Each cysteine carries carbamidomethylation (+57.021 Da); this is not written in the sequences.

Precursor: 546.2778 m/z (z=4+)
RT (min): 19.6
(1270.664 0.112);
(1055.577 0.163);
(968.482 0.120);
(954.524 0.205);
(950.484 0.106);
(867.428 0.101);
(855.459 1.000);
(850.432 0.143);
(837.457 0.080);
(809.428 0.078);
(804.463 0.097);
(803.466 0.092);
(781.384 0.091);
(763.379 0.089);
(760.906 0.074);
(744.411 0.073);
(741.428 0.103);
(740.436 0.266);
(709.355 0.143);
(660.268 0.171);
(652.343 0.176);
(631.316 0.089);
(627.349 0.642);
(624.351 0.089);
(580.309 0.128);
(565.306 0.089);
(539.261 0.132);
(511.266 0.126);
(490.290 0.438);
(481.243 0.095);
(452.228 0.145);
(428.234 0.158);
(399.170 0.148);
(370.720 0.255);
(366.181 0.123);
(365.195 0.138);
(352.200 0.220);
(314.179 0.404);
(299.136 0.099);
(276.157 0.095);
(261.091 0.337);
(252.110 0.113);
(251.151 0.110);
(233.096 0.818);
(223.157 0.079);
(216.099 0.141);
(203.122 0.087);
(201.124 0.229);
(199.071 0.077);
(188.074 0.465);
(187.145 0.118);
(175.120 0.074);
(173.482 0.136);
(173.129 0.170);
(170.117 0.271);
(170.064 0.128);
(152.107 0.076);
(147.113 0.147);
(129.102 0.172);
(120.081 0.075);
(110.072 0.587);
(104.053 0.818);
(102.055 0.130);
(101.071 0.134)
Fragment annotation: 147.113 = y1 +K; 276.157 = y2 +E; 490.290 = y3 +K(hib); 627.349 = y4 +H; 314.179 = y4++; 740.436 = y5 +I; 370.720 = y5++; 855.459 = y6 +D; 428.234 = y6++; 954.524 = y7 +V; 1055.577 = y8 +T; 1270.664 = y10 +SQ; 760.906 = y12++ +HI; 261.091 = b2 +ME; 129.102 = y1-H2O; 837.457 = y6-H2O; 809.428 = y13-NH3++; 233.096 = a2; 173.129 = internal-SI-CO; 201.124 = internal-SI; 216.099 = internal-SQ; 223.157 = internal-HI-CO; 251.151 = internal-HI; 252.110 = internal-NH; 352.200 = internal-HK(hib); 365.195 = internal-INH; 366.181 = internal-DIH; 452.228 = internal-SINH; 481.243 = internal-HK(hib)E; 580.309 = internal-DIHK(hib); 101.071 = imm(Q); 102.055 = imm(E); 104.053 = imm(M); 110.072 = imm(H)
Peptide: MESSINHISQTVDIHK(hib)EK (90%)
Mods: hydroxyisobutyrylation on K16 | Calculated monoisotopic mass: 2181.0736 Da | Mass error: +3.9 ppm | Explained intensity: 70% | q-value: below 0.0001 | Neutral mass: 2181.082 Da | Order not shown by the fragments: M1-E2, S3-N6, H7-I8, S9-Q10

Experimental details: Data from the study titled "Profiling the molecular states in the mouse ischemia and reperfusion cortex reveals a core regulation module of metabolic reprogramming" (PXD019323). The sample under study is from Mus musculus. The proteins were cleaved with trypsin. Run on Q Exactive Plus, fragmented with HCD.